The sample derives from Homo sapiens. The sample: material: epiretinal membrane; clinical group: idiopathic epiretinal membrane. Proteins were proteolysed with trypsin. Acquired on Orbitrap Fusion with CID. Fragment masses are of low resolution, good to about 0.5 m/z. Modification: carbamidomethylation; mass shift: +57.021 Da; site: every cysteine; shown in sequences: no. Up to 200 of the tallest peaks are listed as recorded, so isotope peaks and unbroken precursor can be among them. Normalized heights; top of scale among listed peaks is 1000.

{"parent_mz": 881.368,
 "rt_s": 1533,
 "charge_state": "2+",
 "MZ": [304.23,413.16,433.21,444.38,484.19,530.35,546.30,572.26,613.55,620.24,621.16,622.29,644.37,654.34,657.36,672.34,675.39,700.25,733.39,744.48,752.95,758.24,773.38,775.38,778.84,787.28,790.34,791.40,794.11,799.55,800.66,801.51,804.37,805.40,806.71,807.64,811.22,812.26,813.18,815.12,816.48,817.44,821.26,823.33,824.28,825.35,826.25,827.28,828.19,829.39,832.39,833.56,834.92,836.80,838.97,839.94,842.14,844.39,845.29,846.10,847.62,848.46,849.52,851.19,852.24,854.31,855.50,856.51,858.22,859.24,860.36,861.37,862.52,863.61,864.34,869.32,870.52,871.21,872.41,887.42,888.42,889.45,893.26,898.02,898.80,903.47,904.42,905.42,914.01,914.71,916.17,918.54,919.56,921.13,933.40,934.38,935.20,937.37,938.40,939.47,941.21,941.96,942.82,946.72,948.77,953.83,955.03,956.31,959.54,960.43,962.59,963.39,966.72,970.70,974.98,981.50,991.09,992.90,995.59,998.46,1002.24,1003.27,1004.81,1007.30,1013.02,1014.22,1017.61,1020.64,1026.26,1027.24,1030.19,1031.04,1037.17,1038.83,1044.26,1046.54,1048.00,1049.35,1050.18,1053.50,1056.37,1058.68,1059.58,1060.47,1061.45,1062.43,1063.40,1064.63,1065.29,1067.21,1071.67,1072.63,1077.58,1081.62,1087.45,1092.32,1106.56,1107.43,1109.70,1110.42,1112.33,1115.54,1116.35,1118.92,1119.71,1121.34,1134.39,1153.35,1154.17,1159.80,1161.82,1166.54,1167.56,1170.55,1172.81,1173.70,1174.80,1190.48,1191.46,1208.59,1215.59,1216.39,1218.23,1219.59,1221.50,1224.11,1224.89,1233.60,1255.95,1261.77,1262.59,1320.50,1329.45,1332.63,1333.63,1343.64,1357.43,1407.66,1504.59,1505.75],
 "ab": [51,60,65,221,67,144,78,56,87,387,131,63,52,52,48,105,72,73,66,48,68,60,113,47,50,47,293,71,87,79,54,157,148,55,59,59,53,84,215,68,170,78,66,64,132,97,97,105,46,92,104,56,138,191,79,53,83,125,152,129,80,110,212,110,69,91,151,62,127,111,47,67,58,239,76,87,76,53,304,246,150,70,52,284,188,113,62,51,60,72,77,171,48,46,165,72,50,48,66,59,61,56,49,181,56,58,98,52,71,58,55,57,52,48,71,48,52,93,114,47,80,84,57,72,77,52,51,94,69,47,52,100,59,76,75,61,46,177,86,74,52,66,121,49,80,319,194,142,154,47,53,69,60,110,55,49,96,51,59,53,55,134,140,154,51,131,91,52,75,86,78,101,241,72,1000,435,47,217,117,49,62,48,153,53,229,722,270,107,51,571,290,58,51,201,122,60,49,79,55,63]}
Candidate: CPGDAAQEEEELEER - 99%
Molecular formula: C69H108N20O32S
Calculated mass: 1760.7159 Da
Share of listed intensity explained: 17%
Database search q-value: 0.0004
Protein match: Chondroadherin-like protein (CHADL, Q6NUI6)
Precursor neutral mass: 1760.721 Da
Fragment ions: 304.23 [y(2)] | 433.21 [y(3)] | 546.30 [y(4)] | 572.26 [b(6)] | 675.39 [y(5)] | 700.25 [b(7)] | 801.51 [y(14) 2+] | 804.37 [y(6)] | 805.40 [y(6) iso1] | 812.26 [b(8)-NH3] | 829.39 [b(8)] | 872.41 [prec-H2O 2+] | 933.40 [y(7)] | 934.38 [y(7) iso1] | 1062.43 [y(8)] | 1063.40 [y(8) iso1] | 1087.45 [b(10)] | 1190.48 [y(9)] | 1191.46 [y(9) iso1] | 1261.77 [y(10)] | 1262.59 [y(10) iso1] | 1329.45 [b(12)] | 1332.63 [y(11)] | 1333.63 [y(11) iso1] | 1504.59 [y(13)] | 1505.75 [y(13) iso1]